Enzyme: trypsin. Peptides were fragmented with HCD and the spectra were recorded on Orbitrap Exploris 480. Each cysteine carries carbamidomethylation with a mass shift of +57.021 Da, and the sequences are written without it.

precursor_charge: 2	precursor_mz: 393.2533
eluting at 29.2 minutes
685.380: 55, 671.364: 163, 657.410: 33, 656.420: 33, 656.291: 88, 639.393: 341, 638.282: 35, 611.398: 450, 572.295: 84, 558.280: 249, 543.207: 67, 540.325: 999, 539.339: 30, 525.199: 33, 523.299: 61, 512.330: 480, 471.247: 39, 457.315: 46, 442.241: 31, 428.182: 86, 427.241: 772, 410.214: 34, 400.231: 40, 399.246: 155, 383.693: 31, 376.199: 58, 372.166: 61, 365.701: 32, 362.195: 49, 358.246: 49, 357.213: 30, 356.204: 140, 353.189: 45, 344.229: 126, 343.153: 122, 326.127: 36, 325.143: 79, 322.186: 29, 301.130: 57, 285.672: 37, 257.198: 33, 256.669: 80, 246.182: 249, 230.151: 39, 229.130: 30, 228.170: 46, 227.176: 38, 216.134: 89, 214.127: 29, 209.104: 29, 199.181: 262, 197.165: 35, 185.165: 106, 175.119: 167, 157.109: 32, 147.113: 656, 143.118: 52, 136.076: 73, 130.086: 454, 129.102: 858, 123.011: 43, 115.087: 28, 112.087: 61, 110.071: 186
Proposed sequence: RAQAIVK
Chance of being right: 0.90
Chemical formula: C34H64N12O9 | Bond coverage: 4 of 6 | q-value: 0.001 | Neutral mass: 784.492 Da
Fragment annotation:
- 540.325: b5
- 129.102: y1-H2O
- 427.241: b4
- 147.113: y1
- 512.330: a5
- 130.086: y1-NH3
- 611.398: a6
- 639.393: b6
- 246.182: y2
- 399.246: a4
- 356.204: b3
- 523.299: b5-NH3
- 112.087: imm(R-NH3)
- 228.170: y2-H2O
- 410.214: b4-NH3
- 214.127: b4^2+